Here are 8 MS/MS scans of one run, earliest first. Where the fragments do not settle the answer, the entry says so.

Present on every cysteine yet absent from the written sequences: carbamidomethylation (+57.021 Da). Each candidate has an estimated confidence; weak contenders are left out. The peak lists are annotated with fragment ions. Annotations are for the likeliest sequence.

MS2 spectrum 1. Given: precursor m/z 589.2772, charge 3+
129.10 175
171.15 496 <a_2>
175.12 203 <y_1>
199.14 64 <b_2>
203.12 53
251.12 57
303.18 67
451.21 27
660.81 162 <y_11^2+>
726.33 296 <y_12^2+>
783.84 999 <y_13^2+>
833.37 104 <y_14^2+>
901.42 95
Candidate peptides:
- VVDMSQQEAEDTTRR selected as M+1 0.65
- VVDMSQDEAEQTTRR selected as M+1 0.25
The evidence is split between these peptides.

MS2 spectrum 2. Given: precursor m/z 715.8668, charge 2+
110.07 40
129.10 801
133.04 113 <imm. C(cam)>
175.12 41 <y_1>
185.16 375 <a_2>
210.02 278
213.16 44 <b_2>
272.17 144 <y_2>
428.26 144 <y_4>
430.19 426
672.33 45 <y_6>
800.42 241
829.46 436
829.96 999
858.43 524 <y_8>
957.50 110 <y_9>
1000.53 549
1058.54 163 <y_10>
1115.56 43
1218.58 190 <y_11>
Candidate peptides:
- VICTVSVEN[+0.9840]GVPR 0.98

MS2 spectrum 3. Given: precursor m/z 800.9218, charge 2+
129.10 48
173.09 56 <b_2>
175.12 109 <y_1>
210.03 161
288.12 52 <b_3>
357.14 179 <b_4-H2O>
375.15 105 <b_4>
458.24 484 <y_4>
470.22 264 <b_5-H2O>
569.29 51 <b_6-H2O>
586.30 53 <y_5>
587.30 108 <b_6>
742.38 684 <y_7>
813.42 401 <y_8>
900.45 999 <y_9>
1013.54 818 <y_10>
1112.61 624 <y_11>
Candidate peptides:
- TADSIVLSAGVQPGER selected as M+1 0.99

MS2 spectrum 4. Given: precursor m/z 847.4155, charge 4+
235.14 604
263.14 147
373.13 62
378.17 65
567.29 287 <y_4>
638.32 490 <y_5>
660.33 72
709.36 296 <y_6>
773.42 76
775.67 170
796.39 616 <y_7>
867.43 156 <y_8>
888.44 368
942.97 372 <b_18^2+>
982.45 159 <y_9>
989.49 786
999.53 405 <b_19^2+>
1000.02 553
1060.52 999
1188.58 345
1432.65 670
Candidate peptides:
- KRLFGEQPQADAGQLSTGIYDQDASAATYQR selected as M+1 0.90

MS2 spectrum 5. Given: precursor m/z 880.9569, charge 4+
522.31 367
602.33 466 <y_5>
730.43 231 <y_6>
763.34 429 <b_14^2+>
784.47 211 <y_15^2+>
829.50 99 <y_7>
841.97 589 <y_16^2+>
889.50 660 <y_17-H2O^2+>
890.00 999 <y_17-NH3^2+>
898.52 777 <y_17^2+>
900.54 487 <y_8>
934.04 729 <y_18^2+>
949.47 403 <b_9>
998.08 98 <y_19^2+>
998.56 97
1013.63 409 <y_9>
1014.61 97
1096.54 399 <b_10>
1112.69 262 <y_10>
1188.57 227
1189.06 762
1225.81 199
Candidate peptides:
- IQAEHGIEAFEDNAQAIDGADVIVLAVKPQVMK selected as M+1 0.70
- IQAEHGIEAFEDN[+0.9840]AQAIDGADVIVLAVKPQVMK 0.10
- IQAEHGIEAFEDNAQ[+0.9840]AIDGADVIVLAVKPQVMK 0.05
A deamidated peptide is hard to tell from a heavier isotope of the unmodified one.

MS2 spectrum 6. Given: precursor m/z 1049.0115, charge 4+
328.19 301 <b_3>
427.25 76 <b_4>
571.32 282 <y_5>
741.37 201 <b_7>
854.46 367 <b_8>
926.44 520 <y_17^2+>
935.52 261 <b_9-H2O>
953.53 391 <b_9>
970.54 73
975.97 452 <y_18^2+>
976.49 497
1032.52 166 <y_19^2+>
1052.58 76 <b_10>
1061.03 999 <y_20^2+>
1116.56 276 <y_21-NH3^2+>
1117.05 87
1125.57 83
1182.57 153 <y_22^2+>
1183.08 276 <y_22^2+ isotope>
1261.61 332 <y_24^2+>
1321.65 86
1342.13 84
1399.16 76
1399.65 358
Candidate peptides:
- LVDVAQDLVVTEIDCGTDQGLVM[+15.9949]TPHIEGGDVVEPLGER selected as M+1 0.80

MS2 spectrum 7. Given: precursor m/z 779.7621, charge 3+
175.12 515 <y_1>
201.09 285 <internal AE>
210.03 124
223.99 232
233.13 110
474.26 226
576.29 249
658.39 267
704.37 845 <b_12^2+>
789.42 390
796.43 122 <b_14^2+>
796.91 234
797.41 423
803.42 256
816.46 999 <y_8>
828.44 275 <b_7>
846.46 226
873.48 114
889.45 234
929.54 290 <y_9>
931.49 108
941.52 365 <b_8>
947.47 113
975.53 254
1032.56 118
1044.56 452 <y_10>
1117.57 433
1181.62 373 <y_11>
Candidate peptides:
- ERNMALILITHDLAVVAETAR selected as M+1 0.90

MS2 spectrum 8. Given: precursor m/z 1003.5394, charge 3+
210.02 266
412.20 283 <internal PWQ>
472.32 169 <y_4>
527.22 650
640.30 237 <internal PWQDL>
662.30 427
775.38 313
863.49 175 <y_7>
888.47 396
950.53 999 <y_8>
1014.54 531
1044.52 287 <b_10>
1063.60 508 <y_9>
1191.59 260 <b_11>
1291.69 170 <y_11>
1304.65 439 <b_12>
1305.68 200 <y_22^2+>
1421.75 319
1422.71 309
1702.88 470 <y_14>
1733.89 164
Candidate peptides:
- TPVVGSFINEFLPWQDLISYLDAILR selected as M+2 0.90

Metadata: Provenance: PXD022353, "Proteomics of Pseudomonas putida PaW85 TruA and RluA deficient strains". Species: Pseudomonas putida KT2440. Sample details: strain: PaW85 (KT2440 isogenic); material: whole cells; genotype: wild type; medium: M9 glucose + casamino acids; time: mid-log phase. Protease used: trypsin. The measurements were made on LTQ Orbitrap XL.